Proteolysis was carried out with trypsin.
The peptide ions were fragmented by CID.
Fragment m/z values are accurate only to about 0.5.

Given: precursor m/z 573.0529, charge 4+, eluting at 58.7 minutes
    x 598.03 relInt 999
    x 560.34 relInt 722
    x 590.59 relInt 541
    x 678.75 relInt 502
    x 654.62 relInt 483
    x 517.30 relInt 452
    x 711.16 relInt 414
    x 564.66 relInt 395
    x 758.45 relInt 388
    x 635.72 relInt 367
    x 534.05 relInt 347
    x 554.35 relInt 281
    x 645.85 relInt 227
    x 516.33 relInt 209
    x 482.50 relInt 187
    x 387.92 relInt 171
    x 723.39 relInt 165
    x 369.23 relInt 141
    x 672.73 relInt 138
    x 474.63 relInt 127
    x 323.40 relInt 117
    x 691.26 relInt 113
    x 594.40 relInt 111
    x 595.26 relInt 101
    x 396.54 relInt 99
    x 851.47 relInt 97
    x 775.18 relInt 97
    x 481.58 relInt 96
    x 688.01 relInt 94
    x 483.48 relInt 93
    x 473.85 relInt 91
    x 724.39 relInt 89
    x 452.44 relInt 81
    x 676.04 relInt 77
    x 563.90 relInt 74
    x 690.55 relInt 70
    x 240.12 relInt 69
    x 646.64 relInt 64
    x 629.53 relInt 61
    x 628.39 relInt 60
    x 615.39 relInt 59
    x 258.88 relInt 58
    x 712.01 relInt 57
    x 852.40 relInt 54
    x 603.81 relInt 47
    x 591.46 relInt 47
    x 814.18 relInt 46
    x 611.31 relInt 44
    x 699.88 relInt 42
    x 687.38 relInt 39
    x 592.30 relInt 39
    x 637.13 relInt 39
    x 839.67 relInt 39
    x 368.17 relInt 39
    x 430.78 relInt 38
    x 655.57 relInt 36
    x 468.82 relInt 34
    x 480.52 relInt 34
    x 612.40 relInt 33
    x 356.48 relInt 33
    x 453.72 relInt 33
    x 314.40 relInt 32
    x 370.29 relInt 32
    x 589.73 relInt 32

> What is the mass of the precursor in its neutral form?
From (m/z − 1.00728) × 4 we get 2288.182 Da.

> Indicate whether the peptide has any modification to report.
Nope.

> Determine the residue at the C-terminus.
That is arginine (R).

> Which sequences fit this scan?
- QQELLEKLQLYEEENARR (secure, 99%)

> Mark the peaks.
516.33: y(4), 323.40: y(5)^2, 452.44: y(7)^2, 534.05: y(8)^2, 590.59: y(9)^2, 654.62: y(10)^2, 711.16: y(11)^2, 474.63: y(11)^3, 775.18: y(12)^2, 517.30: y(12)^3, 839.67: y(13)^2, 560.34: y(13)^3, 598.03: y(14)^3, 635.72: y(15)^3, 678.75: y(16)^3, 758.45: b(12)^2, 240.12: b(2)-17, 368.17: b(3)-18, 369.23: b(3)-17, 594.40: b(5)-18, 723.39: b(6)-18, 851.47: b(7)-18, 387.92: y(6)^2 or y(9)-18^3, 370.29: b(3)-17 M+1

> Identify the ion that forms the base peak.
At m/z 598.03: y(14)^3, corresponding to the last 14 residues (LEKLQLYEEENARR), charge 3+.